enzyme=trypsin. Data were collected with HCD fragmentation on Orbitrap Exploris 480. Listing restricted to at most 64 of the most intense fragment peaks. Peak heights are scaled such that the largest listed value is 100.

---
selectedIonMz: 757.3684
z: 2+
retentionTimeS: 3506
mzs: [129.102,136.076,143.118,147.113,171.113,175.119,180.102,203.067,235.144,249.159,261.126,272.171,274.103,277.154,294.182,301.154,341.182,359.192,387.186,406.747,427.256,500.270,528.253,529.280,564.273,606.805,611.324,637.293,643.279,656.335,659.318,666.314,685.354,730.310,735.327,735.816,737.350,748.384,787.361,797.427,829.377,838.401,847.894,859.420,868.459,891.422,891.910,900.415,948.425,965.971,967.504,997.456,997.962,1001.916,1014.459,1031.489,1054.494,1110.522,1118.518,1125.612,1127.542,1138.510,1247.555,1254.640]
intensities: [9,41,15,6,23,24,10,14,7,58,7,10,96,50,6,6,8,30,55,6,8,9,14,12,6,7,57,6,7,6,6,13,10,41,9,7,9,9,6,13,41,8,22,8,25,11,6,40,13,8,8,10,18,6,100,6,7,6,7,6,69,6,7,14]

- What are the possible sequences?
  SDAIINAVSDTHDR [99%]

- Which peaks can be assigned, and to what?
  - internal AV-CO, 143.12
- internal AV, 171.11
- y1, 175.12
- b2, 203.07
- b3, 274.10
- a4, 359.19
- b4, 387.19
- b5, 500.27
- y4, 528.25
- y10(2+), 564.27
- y5, 643.28
- y12(2+), 656.34
- b7, 685.35
- y6, 730.31
- y7, 829.38
- y8, 900.42
- y9, 1014.46
- y10-NH3, 1110.52
- y10, 1127.54
Probable co-eluting peptide: IM[Oxidation]EGTVASVPPQGGR, charge 2, m/z 757.88; its peaks: b2 261.13, y6 611.32, y8 797.43, y9 868.46, y13 1254.64